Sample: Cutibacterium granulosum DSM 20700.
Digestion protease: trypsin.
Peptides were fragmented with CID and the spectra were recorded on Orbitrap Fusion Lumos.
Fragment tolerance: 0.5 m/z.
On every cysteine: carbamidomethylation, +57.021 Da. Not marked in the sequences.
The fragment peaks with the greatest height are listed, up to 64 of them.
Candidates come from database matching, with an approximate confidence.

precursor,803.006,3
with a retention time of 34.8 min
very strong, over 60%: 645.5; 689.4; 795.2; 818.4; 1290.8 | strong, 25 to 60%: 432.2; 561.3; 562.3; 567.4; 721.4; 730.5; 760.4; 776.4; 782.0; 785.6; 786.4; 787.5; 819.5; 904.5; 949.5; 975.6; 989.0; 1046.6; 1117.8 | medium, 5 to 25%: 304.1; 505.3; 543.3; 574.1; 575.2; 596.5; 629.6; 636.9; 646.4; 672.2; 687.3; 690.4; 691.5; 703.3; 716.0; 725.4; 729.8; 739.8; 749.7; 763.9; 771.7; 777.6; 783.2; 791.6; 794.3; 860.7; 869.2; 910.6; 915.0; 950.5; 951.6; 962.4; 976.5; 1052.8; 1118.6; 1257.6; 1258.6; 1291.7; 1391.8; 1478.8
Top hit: IGETHEGNATM[Oxidation]DWMEQEQER (confident)
Molecular formula: C97H147N29O39S2; Theoretical neutral mass: 2405.9852 Da; Bonds covered: 8 of 19; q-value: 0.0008; Precursor neutral mass: 2405.996 Da
Matched peaks: 304.1 = y2 | 432.2 = y3 | 543.3 = y4-H2O | 561.3 = y4 | 636.9 = b12++ | 689.4 = y5 | 690.4 = y5 13C | 729.8 = b13++ | 785.6 = y12++ | 795.2 = b14++ | 818.4 = y6 | 819.5 = y6 13C | 915.0 = b16-H2O++ | 949.5 = y7 | 950.5 = y7 13C | 1052.8 = b18++